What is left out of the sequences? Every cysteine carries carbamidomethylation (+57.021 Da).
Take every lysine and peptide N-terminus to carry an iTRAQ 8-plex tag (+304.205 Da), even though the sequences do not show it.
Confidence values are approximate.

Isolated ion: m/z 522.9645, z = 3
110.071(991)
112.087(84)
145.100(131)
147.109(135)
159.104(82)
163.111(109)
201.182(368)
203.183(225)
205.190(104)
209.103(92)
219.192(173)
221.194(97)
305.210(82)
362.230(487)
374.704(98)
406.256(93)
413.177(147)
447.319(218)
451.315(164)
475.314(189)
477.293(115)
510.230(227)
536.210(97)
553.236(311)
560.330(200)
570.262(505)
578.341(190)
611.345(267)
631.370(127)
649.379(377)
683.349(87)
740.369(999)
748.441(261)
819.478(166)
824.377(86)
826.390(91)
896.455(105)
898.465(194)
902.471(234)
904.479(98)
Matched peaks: y1 +K (451.315), y2 +C (611.345), y3(2+) +H (374.704), b1 +T (406.256), b2 +A (477.293), b3 +T (578.341), b4 +A (649.379), b5 +V (748.441), b6 +A (819.478), b3-H2O (560.330), b4-H2O (631.370), imm. H (110.071), tag ion (305.210)
Assignment: TATAVAHCK
Confidence in the match: 99%
Modifications: only the fixed ones; Molecular formula: C53[13C]14H115N19[15N]2O19S; Precursor error: -5.9 ppm; Bond coverage: 8 of 8; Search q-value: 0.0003; Species: Capra hircus; Measured neutral mass: 1565.872 Da

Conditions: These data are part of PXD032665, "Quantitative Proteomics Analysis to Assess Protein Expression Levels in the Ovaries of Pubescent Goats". The sample was obtained from Capra hircus. The peptides result from digestion with trypsin. Measured on Q Exactive HF.